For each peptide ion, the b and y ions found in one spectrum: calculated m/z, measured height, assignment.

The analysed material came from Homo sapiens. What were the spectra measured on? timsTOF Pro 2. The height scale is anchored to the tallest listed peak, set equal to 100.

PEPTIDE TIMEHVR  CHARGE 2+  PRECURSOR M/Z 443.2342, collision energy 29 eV
> 274.187 47 "y2"
> 411.246 71 "y3"
> 475.222 23 "b4"
> 540.289 68 "y4"
> 671.329 100 "y5"
> 784.413 16 "y6"

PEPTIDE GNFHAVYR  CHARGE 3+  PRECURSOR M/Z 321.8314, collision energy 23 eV
> 323.177 40 "y5++"
> 338.182 40 "y2"
> 437.251 29 "y3"
> 508.288 100 "y4"
> 527.236 9 "b5"
> 645.347 29 "y5"
> 792.415 34 "y6"

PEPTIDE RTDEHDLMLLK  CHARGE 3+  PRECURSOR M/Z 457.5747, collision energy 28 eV
> 260.197 33 "y2"
> 373.183 41 "b3"
> 373.281 23 "y3"
> 377.659 78 "b6++"
> 434.201 100 "b7++"
> 499.722 54 "b8++"
> 502.226 27 "b4"
> 504.321 19 "y4"
> 556.264 36 "b9++"
> 639.284 49 "b5"
> 732.432 39 "y6"
> 754.311 19 "b6"
> 867.396 25 "b7"
> 998.436 24 "b8"
> 1111.520 28 "b9"

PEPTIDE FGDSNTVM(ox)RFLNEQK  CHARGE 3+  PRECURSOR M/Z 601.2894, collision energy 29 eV
> 275.171 56 "y2"
> 404.214 37 "y3"
> 467.759 60 "y7++"
> 512.729 56 "b9++"
> 518.257 50 "y4"
> 590.811 10 "y9++"
> 631.341 41 "y5"
> 641.335 48 "y10++"
> 698.356 67 "y11++"
> 699.827 49 "b12++"
> 741.872 65 "y12++"
> 764.348 21 "b13++"
> 799.386 58 "y13++"
> 827.896 100 "y14++"
> 828.378 93 "b14++"